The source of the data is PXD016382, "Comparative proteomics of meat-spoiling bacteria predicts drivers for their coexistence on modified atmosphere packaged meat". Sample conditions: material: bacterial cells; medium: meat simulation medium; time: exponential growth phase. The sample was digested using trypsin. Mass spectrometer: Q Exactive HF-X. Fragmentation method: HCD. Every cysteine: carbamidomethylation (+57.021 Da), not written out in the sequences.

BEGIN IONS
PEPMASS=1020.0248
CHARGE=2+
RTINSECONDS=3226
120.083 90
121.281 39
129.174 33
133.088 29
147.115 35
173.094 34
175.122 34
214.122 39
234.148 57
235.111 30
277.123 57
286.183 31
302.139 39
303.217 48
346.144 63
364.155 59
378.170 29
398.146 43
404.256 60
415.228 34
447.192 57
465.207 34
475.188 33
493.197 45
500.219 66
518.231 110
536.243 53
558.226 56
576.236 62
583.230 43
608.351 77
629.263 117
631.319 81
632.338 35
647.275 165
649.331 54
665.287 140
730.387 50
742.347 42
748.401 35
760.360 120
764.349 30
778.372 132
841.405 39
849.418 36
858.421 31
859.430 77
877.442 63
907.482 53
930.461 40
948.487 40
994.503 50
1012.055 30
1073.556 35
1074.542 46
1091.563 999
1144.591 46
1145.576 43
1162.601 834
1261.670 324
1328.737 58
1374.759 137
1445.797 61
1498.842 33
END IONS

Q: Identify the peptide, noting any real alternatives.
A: ESFETALVAPSGNQGFGLSK
Chance of being right: 0.99

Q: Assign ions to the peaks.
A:
mz,ion
120.08,immonium F
147.12,y1
173.09,internal-TA
234.15,y2
235.11,internal-SF
277.12,internal-FE
302.14,internal-ETA
346.14,b3-18
364.16,b3
378.17,internal-FET
404.26,y4
465.21,a4
475.19,b4-18
493.20,b4
576.24,b5-18
608.35,y6
647.28,b6-18
665.29,b6
760.36,b7-18
778.37,b7
859.43,b8-18
877.44,b8
907.48,y9
930.46,b9-18
948.49,b9
994.50,y10
1073.56,y11-18
1074.54,y11-17
1091.56,y11
1144.59,y12-18
1145.58,y12-17
1162.60,y12
1261.67,y13
1374.76,y14
1445.80,y15

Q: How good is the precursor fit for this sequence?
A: Computed m/z 1020.0076, giving +16.8 ppm error.

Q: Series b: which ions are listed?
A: b3, b4, b6, b7, b8 and b9.